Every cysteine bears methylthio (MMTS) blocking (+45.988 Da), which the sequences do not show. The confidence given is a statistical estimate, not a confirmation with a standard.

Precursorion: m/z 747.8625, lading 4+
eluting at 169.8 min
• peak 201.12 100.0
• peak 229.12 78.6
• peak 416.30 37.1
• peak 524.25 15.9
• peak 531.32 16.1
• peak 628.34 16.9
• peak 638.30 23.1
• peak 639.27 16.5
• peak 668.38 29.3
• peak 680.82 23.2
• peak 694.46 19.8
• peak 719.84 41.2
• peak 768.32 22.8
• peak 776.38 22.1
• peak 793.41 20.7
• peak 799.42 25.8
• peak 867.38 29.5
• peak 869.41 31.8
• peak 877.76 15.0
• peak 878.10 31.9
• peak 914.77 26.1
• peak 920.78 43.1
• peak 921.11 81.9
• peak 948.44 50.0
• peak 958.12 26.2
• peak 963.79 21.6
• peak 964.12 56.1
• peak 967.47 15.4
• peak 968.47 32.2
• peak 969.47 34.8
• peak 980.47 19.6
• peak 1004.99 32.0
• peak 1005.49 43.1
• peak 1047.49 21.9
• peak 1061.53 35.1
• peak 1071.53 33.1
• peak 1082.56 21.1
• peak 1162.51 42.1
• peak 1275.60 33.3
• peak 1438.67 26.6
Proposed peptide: VEESGEHVILGTGELYLDCVMHDLRK (confidence 99%)
Elemental formula: C128H206N34O42S3; Cleavages seen: 17 of 25; Order not fixed by the main ion series: S4-H7, G11-T12, G13-E14, C19-V20, L24-K26
Assigned peaks: 201.12: a2; 229.12: b2; 416.30: y3; 524.25: y8(2+); 531.32: y4; 638.30: y10(2+); 668.38: y5; 719.84: y11(2+); 768.32: b7; 776.38: y12(2+); 799.42: y6; 867.38: b8; 869.41: y14(2+); 877.76: y23(3+); 878.10: y23(3+)+i; 920.78: y24(3+); 921.11: y24(3+)+i; 948.44: y16(2+); 963.79: y25(3+); 964.12: y25(3+)+i; 980.47: b9; 1004.99: y17(2+); 1005.49: y17(2+)+i; 1047.49: y8; 1061.53: y18(2+); 1162.51: y9; 1275.60: y10; 1438.67: y11

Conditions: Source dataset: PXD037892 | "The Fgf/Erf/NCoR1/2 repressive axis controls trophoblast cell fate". Organism(s): Mus musculus. The sample was digested using trypsin. The experiment used HCD for fragmentation.